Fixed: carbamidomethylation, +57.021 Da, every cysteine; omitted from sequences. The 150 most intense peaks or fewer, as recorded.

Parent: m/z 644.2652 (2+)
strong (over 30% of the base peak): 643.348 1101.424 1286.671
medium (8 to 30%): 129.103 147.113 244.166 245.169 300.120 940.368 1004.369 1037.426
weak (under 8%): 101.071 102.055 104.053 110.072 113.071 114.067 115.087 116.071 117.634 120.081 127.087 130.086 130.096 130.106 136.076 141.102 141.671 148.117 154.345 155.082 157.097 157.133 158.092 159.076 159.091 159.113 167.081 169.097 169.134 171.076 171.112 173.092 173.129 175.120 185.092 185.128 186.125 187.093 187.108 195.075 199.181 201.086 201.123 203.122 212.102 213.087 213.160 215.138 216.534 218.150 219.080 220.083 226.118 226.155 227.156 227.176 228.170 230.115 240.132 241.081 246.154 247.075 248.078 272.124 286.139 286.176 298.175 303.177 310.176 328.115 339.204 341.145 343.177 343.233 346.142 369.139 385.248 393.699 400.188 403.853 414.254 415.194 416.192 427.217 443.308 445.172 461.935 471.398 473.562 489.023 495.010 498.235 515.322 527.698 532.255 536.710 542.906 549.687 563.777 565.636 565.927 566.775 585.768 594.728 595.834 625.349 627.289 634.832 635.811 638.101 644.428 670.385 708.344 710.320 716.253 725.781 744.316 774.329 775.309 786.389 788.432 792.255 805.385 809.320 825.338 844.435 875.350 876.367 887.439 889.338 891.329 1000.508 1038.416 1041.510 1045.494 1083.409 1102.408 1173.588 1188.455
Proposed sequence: VSPDDM(ox)EGMYK [95%]
PTMs: oxidation on M6
Theoretical neutral mass: 1286.5159 Da
Bond coverage: 9 of 10
Taxon: Trypanosoma brucei
Measured neutral mass: 1286.516 Da
Residues whose order the peaks leave open: G8-M9
Fragment annotation: 102.055 (immonium E) | 104.053 (immonium M) | 129.103 (y1-H2O) | 130.086 (y1-NH3) | 130.106 (y1-H2O isotope) | 136.076 (immonium Y) | 147.113 (y1) | 148.117 (y1 isotope) | 159.113 (a2) | 169.097 (b2-H2O) | 187.108 (b2) | 300.120 (int(SPD)) | 310.176 (y2) | 328.115 (int(PDD)) | 445.172 (y7++) | 498.235 (y4) | 594.728 (y10++) | 627.289 (y5) | 710.320 (y6-CH4SO) | 774.329 (y6) | 825.338 (y7-CH4SO) | 889.338 (y7) | 940.368 (y8-CH4SO) | 1004.369 (y8) | 1037.426 (y9-CH4SO) | 1083.409 (y9-H2O) | 1101.424 (y9) | 1188.455 (y10)

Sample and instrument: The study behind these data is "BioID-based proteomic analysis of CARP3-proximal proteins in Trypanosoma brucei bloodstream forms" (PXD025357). Sample organism: Trypanosoma brucei. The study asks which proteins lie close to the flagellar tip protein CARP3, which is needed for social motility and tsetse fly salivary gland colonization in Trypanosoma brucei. Digestion enzyme: trypsin. For these measurements the instrument was Q Exactive. Fragment m/z values are singly charged equivalents where a charge could be assigned, and as recorded otherwise.